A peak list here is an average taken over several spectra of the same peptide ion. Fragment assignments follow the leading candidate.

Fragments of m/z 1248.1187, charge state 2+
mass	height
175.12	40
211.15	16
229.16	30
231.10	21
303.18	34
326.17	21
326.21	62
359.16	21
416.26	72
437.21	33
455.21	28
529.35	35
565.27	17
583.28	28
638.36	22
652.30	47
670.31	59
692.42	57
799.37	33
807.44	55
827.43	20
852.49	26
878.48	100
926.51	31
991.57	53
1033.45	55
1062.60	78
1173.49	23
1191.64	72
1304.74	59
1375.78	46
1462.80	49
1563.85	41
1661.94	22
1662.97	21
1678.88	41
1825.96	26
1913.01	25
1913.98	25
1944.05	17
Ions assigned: {"y_1": 175.12, "internal TE": 231.10, "y_2": 303.18, "b_3": 326.17, "internal TEQ": 359.16, "y_3": 416.26, "b_4-H2O": 437.21, "b_4": 455.21, "y_4": 529.35, "b_5-H2O": 565.27, "b_5": 583.28, "b_6-H2O": 652.30, "b_6": 670.31, "y_5": 692.42, "b_7-H2O": 799.37, "y_6": 807.44, "y_7": 878.48, "y_8": 991.57, "b_9": 1033.45, "y_9": 1062.60, "y_10": 1191.64, "y_11": 1304.74, "y_12": 1375.78, "y_13": 1462.80, "y_14": 1563.85, "y_15": 1678.88, "y_16": 1825.96}
Proposed peptide: Q[Gln->pyro-Glu]LTEQSFDTSALEALADYIIQR
Match confidence: almost certain
Modifications: cyclisation to pyroglutamate on Q1 | Formula: C110H171N27O39 | Theoretical neutral mass: 2494.2227 Da | Explained intensity: 78% | Cleavages seen: 19 of 21 | Residues whose order the peaks leave open: Q1-T3

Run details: The biological source of the sample is Escherichia coli. Fragmentation: HCD.